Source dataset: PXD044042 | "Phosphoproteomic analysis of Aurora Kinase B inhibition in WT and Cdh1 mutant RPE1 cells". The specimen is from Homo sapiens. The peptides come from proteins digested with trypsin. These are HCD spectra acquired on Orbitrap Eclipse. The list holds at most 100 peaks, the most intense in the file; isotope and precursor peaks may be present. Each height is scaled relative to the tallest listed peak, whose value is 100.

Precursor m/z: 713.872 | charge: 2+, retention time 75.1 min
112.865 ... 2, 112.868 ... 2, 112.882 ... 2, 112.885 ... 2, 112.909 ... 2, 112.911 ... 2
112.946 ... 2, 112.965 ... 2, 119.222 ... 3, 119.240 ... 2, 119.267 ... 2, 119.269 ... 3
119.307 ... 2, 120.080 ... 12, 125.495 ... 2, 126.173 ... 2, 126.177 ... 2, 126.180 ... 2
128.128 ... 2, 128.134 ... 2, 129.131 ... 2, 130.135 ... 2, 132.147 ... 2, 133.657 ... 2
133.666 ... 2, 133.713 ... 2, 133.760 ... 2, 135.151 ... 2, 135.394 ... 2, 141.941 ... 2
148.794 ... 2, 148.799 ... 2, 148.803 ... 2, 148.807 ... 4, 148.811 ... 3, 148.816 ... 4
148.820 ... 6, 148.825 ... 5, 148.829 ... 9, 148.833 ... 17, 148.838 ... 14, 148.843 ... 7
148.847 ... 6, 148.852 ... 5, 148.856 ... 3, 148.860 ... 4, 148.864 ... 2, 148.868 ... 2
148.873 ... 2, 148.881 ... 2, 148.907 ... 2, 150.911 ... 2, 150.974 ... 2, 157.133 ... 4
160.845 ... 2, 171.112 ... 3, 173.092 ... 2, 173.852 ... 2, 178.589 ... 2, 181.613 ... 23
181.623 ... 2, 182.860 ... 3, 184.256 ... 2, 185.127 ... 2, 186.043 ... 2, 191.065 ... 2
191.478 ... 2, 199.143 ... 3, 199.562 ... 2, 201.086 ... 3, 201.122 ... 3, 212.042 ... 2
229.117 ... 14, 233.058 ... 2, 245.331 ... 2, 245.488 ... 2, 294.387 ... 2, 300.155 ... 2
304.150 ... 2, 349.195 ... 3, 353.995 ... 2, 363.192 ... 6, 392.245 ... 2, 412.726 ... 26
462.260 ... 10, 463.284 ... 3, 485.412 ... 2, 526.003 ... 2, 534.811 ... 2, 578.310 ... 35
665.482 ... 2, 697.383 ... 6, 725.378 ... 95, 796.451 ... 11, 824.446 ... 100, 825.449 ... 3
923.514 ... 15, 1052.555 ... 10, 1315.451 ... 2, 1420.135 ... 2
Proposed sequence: [TMTpro]-SADFVVEAIGD
Estimated confidence: very strong, 99%
Next best: -
Modifications: a TMTpro tag on the N-terminus; Intensity explained: 57%; Cleavages seen: 9 of 10; Source protein: Filamin-A (FLNA, P21333); Neutral mass: 1425.729 Da; Peptide ends: one end was not made by the enzyme
Explained peaks:
* 191.07 = y2
* 304.15 = y3
* 392.25 = b1
* 463.28 = b2
* 578.31 = b3
* 725.38 = b4
* 824.45 = b5
* 923.51 = b6
* 1052.56 = b7
* 697.38 = a4
* 796.45 = a5
* 157.13 = internal-AI-CO
* 171.11 = internal-IG
* 173.09 = internal-EA-CO
* 185.13 = internal-AI
* 199.14 = internal-VV
* 201.09 = internal-EA
* 201.12 = internal-VE-CO
* 229.12 = internal-VE
* 300.16 = internal-VEA
* 120.08 = immonium F
* 128.13 = reporter
* 128.13 = reporter
* 129.13 = reporter
* 130.14 = reporter
* 132.15 = reporter
* 135.15 = reporter
* 825.45 = b5 M+1